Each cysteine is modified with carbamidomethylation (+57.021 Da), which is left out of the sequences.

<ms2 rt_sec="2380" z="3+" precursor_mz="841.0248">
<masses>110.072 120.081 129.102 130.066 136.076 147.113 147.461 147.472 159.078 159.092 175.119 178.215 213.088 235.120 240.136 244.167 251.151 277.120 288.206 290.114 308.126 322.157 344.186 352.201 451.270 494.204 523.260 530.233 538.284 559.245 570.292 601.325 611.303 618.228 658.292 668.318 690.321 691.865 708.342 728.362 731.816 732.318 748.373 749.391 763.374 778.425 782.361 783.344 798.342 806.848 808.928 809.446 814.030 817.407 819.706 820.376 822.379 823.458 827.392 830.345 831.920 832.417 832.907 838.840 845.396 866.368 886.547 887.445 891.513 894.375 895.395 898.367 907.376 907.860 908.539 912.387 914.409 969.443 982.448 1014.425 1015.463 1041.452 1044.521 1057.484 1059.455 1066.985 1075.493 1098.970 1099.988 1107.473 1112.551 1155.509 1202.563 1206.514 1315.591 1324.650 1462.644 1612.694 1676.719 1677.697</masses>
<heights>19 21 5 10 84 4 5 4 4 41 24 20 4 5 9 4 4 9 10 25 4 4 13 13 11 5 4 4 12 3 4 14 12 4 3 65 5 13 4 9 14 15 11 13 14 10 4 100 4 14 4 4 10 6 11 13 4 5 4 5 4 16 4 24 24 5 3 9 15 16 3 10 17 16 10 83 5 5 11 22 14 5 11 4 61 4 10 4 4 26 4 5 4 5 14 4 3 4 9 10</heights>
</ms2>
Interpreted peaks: 175.119 [y1 +R] | 288.206 [y2 +L] | 451.270 [y3 +Y] | 611.303 [y4 +C] | 668.318 [y5 +G] | 783.344 [y6 +N(deam)] | 912.387 [y7 +E] | 1059.455 [y8 +F] | 530.233 [y8 2+] | 1206.514 [y9 +M(ox)] | 1676.719 [y14] | 838.840 [y14 2+] | 907.376 [y15 2+ +H] | 1014.425 [y17 2+ +TL] | 1107.473 [y18 2+ +W] | 308.126 [b3 +GSY] | 494.204 [b4 +W] | 708.342 [b6 +TL] | 845.396 [b7 +H] | 1057.484 [b9 +PD] | 1315.591 [b12 +SGN] | 658.292 [b12 2+] | 1462.644 [b13 +M(ox)] | 731.816 [b13 2+] | 894.375 [y7-H2O] | 895.395 [y7-NH3] | 1041.452 [y8-H2O] | 1612.694 [y14-CH4SO] | 806.848 [y14-CH4SO 2+] | 830.345 [y14-NH3 2+] | 898.367 [y15-H2O 2+] | 982.448 [y17-CH4SO 2+] | 1075.493 [y18-CH4SO 2+] | 1098.970 [y18-NH3 2+] | 290.114 [b3-H2O] | 690.321 [b6-H2O] | 827.392 [b7-H2O] | 817.407 [a7] | 819.706 [precursor-CH4SO 3+] | 213.088 [internal PD] | 235.120 [internal HP] | 251.151 [internal LH] | 277.120 [internal FE] | 352.201 [internal TLH] | 538.284 [internal WTLH] | 618.228 [internal PDSGNM(ox)] | 110.072 [Imm-H] | 120.081 [Imm-F] | 136.076 [Imm-Y] | 159.092 [Imm-W] | 732.318 [b13 2+ M+1] | 1677.697 [y14 M+1]
Top candidate: GSYWTLHPDSGNM(ox)FEN(deam)GCYLR
Probability: 99%
Next best: none close
Modifications: oxidation on M13 and deamidation on N16
Elemental formula: C110H153N29O36S2
Calculated mass: 2520.0474 Da
Precursor error: +2.0 ppm
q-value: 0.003
Residues the ladder does not order: G1-Y3, T5-L6, P8-D9, S10-N12

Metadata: Fragmentation was carried out by HCD, with Orbitrap Fusion ETD as the instrument. The peptides are synthetic standards.